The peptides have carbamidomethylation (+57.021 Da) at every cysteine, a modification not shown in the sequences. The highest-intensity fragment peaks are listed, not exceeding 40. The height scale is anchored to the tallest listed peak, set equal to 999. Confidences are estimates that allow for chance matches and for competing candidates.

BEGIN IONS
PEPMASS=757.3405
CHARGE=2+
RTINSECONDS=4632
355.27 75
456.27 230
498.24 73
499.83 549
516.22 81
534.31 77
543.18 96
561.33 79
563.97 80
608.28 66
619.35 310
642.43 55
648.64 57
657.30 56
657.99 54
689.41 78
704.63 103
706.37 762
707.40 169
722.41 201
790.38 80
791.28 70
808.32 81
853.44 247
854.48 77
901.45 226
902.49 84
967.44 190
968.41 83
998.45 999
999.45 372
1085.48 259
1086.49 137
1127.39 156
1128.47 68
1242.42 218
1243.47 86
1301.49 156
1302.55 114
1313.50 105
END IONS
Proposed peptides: {"SLADCNFSYTSSR[+6.0201]": "99%"}
Formula: C56[13C]6H94N18O24S | Error: +3.6 ppm | Backbone bonds with an ion: 9 of 12 | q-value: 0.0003 | Measured neutral mass: 1512.666 Da | Order not shown by the fragments: S1-L2, S11-R13
Matched peaks:
355.27 → y3
456.27 → y4
619.35 → y5
657.30 → y11²⁺
689.41 → y6-NH3
706.37 → y6
707.40 → y6 iso1
790.38 → b7-H2O
808.32 → b7
853.44 → y7
854.48 → y7 iso1
967.44 → y8
968.41 → y8 iso1
1127.39 → y9
1128.47 → y9 iso1
1242.42 → y10
1243.47 → y10 iso1
1313.50 → y11

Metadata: Biological source: Homo sapiens. Sample conditions: strain: RPE-1; material: cell lysate; extract: GFP nanotrap immunoprecipitation; silac channels: GFP (light), GFP-SNX3 (medium), GFP-SNX12 (heavy). Protease used: trypsin. The peptide ions were fragmented by CID; the mass spectrometer was LTQ Orbitrap Velos. The fragment scans are low resolution (about ±0.5 m/z).